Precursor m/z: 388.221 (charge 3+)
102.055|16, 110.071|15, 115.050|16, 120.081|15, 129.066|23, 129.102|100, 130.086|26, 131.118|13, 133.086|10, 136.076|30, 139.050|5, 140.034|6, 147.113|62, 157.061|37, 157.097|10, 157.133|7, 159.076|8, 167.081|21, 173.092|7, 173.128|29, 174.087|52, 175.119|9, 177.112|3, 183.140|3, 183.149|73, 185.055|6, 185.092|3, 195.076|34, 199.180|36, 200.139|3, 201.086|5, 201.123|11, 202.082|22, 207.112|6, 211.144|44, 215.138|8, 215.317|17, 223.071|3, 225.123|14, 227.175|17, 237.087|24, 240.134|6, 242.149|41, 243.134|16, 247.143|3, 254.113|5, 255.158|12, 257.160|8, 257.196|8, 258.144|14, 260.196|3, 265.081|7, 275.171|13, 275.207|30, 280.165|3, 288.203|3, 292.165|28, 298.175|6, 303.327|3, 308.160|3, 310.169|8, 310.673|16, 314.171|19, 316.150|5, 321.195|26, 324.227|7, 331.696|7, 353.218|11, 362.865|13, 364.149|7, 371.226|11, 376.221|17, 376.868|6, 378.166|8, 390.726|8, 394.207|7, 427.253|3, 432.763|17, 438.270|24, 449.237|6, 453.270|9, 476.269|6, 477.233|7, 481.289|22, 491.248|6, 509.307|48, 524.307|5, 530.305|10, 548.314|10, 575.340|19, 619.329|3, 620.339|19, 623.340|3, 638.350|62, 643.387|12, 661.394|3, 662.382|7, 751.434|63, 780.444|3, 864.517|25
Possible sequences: {"NSPLLEAYKK": "very strong"}
Modifications: none
Chemical formula: C53H87N13O16
Bond coverage: 8 of 9
Precursor neutral mass: 1161.641 Da
Peak labels: y1+ 147.11 | y2+ 275.21 | y3+ 438.27 | y4+ 509.31 | y4++ 255.16 | y5+ 638.35 | y6+ 751.43 | y6++ 376.22 | y7+ 864.52 | y7++ 432.76 | y8++ 481.29 | y8+++ 321.20 | b2+ 202.08 | y1-H2O+ 129.10 | y1-NH3+ 130.09 | y2-H2O+ 257.20 | y5-H2O+ 620.34 | y5-H2O++ 310.67 | b2-NH3+ 185.06 | b4-H2O+ 394.21 | a2+ 174.09 | int(SPL-H2O) 280.17 | int(SPL) 298.18 | int(LEA) 314.17 | int(PLL) 324.23 | int(EAY) 364.15 | int(LLEA) 427.25 | int(PLLE) 453.27 | int(LEAY) 477.23 | int(PLLEA) 524.31 | imm E 102.06 | imm Y 136.08

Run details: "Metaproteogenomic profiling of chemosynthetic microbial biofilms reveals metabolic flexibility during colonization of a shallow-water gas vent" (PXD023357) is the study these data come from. Experimental condition: organism: microbial mat metagenome (Epsilon- and Gammaproteobacteria); material: filamentous microbial biofilm; setting: shallow-water marine gas vent, about 3 m depth; extract: total protein, Laemmli buffer and urea, in-gel trypsin digest; method: label-free nanoLC-MS/MS, C18, Q Exactive HF, data-dependent acquisition. The proteins had been digested by trypsin.